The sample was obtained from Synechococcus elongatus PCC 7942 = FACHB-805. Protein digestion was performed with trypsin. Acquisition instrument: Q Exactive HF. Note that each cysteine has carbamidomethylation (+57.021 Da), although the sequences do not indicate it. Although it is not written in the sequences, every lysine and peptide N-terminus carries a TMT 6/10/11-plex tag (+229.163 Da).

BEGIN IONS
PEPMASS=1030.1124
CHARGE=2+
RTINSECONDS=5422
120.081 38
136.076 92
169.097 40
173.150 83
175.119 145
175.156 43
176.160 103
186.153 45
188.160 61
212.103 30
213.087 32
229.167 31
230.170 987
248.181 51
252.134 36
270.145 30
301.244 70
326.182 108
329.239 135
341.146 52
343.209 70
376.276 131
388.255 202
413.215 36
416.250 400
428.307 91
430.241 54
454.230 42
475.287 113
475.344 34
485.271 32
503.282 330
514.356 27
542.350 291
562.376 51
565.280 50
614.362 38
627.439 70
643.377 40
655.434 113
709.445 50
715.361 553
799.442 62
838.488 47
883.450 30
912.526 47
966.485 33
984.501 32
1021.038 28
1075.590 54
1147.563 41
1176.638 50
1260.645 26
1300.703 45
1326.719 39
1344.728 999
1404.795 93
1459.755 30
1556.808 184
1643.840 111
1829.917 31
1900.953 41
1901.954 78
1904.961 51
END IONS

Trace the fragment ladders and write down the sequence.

At charge 2+, a precursor m/z of 1030.1124 gives a neutral mass of 2058.210 Da.

y ladder (C-terminus first), start = water + proton (19.018):
y1 376.276: +357.258 = K(+229.16)
y2 475.344: +99.068 = V
y3 562.376: +87.032 = S
y4 709.445: +147.069 = F
y5 838.488: +129.043 = E
y? 1404.795: +566.307 = a stretch of undetermined residues
From the final y ion to the full peptide (MH+): 654.42 = a stretch of undetermined residues

For the b series, read from the N-terminus and start from a proton (1.007):
b1 329.239: +328.232 = V with the terminal +229.16
b2 428.307: +99.068 = V
b3 542.350: +114.043 = N
b4 655.434: +113.084 = L/I

Sequence with mass gaps: VVNL<566.307>EFSVK. L stands for leucine or isoleucine, which have the same mass.

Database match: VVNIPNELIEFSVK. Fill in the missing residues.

Gap 566.307 -> PNELI (566.306)
Peptide mass: 2058.213 Da (calculated).

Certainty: secure, 99%
Peaks accounted for: y1 = 376.276, y2 = 475.344, y3 = 562.376, y4 = 709.445, y5 = 838.488, y10 = 1404.795, b1 = 329.239, b2 = 428.307, b3 = 542.350, b4 = 655.434, a1 = 301.244, a3 = 514.356, a4 = 627.439, Imm-F = 120.081, tag ion = 230.170
Looks chimeric with: WSPDPATYIANALSPAR (2+, m/z 1030.04): y1 = 175.119, y3 = 343.209, y4 = 430.241, b2 = 503.282, y6 = 614.362, b4 = 715.361, y8 = 799.442, b6 = 883.450, y9 = 912.526, b7 = 984.501, y10 = 1075.590, b8 = 1147.563, y11 = 1176.638, b9 = 1260.645, y13 = 1344.728, y14 = 1459.755, y15 = 1556.808, y16 = 1643.840